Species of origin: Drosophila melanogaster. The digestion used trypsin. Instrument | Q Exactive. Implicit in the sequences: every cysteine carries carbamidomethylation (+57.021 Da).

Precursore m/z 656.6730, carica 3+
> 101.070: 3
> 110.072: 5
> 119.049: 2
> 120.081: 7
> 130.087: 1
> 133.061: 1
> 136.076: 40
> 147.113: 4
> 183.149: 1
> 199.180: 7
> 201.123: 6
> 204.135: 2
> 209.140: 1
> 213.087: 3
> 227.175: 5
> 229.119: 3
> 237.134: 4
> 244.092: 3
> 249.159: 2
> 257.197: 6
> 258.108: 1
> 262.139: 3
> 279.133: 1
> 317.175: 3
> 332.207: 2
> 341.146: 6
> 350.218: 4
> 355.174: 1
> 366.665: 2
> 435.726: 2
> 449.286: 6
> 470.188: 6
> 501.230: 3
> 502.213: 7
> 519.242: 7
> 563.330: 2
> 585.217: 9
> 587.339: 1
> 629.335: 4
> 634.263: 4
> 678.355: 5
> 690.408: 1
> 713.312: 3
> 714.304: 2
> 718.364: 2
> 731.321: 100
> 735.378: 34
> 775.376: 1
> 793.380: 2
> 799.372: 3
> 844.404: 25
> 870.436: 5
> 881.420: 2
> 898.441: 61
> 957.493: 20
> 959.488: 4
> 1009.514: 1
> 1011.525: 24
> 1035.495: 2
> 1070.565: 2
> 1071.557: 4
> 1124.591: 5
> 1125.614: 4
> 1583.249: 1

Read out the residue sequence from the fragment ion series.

The 3+ precursor at m/z 656.6730 corresponds to a neutral mass of 1966.997 Da.

y series from the C-terminal end, starting value H2O + H+ (19.018):
y1 147.113: +128.095 = K
y2 262.139: +115.026 = D
y4 519.242: +257.103 = a gap (could be A + W, or C(+57.02) + P, or E + Q, in either order)
y5 634.263: +115.021 = D
y6 731.321: +97.058 = P
y7 844.404: +113.083 = L/I
y8 957.493: +113.089 = L/I
y9 1070.565: +113.072 = L/I
What remains between the final y ion and the whole peptide (MH+)? 897.44 = a gap (residues unknown)

b-ion ladder, read starting at the N-terminus, from a single proton (1.007):
b2 237.134: +236.127 = a gap (could be H + V, in either order)
b3 350.218: +113.084 = L/I
b4 449.286: +99.068 = V
b5 563.330: +114.044 = N
b6 678.355: +115.025 = D
b7 735.378: +57.023 = G
b8 898.441: +163.063 = Y
b9 1011.525: +113.084 = L/I

So far the sequence reads [gap 236.127]LVNDGYLLLPD[gap 257.103]DK, with masses in place of the unread parts. Any L could be I.

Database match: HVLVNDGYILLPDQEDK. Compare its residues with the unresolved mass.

HV weighs 236.127, for the gap of 236.127.
QE weighs 257.101, for the gap of 257.103.
Total: 1967.000 Da calculated, 1966.997 Da from the precursor.

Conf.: 99%
Explained peaks:
- Imm-Q, 101.070
- Imm-H, 110.072
- y1-NH3+, 130.087
- Imm-Y, 136.076
- y1+, 147.113
- IL-CO internal, 199.180
- a2+, 209.140
- PD internal, 213.087
- IL internal, 227.175
- b2+, 237.134
- DQ internal, 244.092
- QE internal, 258.108
- y2+, 262.139
- b3-H2O+, 332.207
- PDQ internal, 341.146
- b3+, 350.218
- b4+, 449.286
- PDQE internal, 470.188
- y4-H2O+, 501.230
- y4-NH3+, 502.213
- y4+, 519.242
- b5+, 563.330
- PDQED internal, 585.217
- y5+, 634.263
- b6+, 678.355
- y6-H2O+, 713.312
- y6+, 731.321
- b7+, 735.378
- y7+, 844.404
- b8-NH3+, 881.420
- b8+, 898.441
- y8+, 957.493
- b9+, 1011.525
- y9+, 1070.565